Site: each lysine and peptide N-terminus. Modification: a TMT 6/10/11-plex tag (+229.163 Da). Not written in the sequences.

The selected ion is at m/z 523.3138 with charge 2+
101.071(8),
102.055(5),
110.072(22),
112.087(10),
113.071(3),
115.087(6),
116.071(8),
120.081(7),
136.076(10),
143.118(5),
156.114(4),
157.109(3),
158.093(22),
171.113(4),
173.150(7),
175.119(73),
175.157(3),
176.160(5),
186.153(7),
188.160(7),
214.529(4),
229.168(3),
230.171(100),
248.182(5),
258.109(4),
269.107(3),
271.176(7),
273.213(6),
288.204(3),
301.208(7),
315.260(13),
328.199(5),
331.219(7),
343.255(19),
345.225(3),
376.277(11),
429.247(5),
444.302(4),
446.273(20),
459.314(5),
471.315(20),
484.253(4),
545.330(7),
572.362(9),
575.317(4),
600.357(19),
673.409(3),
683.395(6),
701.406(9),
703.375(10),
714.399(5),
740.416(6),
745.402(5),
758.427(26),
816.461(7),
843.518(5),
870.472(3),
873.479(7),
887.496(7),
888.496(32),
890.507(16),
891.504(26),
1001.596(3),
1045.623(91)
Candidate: LQETGLR (prob. 0.99)
Precursor mass error: -0.0 ppm | Matched intensity: 64% | Measured neutral mass: 1044.613 Da | Residues whose order the peaks leave open: none
Peak annotations: tag ion (230.171), precursor (1045.623), y(1) (175.119), b(5) (758.427), y(1)-NH3 (158.093), y(4) (446.273), b(2) (471.315), b(1) (343.255), b(3) (600.357), a(1) (315.260), y(6) (703.375), imm R-NH3 (112.087), b(4) (701.406), a(3) (572.362), imm Q (101.071), y(2)-NH3 (271.176), b(4)-H2O (683.395), b(5)-H2O (740.416), y(3)-NH3 (328.199), imm E (102.055), y(4)-NH3 (429.247), y(5) (575.317), y(2) (288.204), a(4) (673.409), y(3) (345.225), y(1)-H2O (157.109)

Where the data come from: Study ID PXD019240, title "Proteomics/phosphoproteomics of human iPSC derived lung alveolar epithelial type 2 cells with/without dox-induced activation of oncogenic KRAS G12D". Source species: Homo sapiens. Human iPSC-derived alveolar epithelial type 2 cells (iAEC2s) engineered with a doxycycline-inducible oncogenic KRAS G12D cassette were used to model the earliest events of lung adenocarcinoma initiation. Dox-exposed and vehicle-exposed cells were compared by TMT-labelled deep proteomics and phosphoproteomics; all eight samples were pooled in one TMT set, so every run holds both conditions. The sample: strain: iPSC line with NKX2-1 GFP and SFTPC tdTomato reporters; material: iPSC-derived alveolar epithelial type 2 cells; genotype: doxycycline-inducible KRAS G12D in AAVS1; extract: whole proteome; tmt mix: doxycycline vs vehicle. enzyme=trypsin. The instrument in this experiment was Q Exactive HF-X. The peak lists were processed by MaxQuant, which moves fragments of known charge to their 1+ m/z.